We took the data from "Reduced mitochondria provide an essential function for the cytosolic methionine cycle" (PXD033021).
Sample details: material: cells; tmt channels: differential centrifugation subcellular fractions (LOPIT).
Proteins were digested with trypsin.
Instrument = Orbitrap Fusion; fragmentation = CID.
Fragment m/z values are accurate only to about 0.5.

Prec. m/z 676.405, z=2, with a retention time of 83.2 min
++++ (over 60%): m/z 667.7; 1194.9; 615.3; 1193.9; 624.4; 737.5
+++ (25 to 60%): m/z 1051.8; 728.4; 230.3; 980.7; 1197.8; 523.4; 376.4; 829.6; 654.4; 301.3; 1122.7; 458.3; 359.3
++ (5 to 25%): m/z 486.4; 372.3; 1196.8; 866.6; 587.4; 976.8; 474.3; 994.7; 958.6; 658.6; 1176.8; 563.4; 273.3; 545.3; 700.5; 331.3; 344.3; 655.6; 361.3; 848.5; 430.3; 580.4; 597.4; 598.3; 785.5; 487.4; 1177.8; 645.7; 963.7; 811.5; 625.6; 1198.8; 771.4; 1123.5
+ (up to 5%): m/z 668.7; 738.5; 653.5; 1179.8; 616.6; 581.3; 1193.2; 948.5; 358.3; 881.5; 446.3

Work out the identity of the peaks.
- y1, 376.4
- y2, 523.4
- y3, 624.4
- y4, 737.5
- y5, 866.6
- y6, 980.7
- y7, 1051.8
- b1, 301.3
- b2, 372.3
- b3, 486.4
- b4, 615.3
- b5, 728.4
- b6, 829.6
- y1-H2O, 358.3
- y1-NH3, 359.3
- y5-H2O, 848.5
- b4-H2O, 597.4
- b6-H2O, 811.5
- b7-H2O, 958.6
- a1, 273.3
- a2, 344.3
- a3, 458.3
- a4, 587.4
- a5, 700.5
- p-H2O²⁺, 667.7
- b3+i, 487.4
- y4+i, 738.5

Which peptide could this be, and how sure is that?
1. (tmt)-AANEITFK(tmt) 99%

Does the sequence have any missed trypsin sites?
No missed cleavages.

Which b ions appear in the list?
b1, b2, b3, b4, b5 and b6.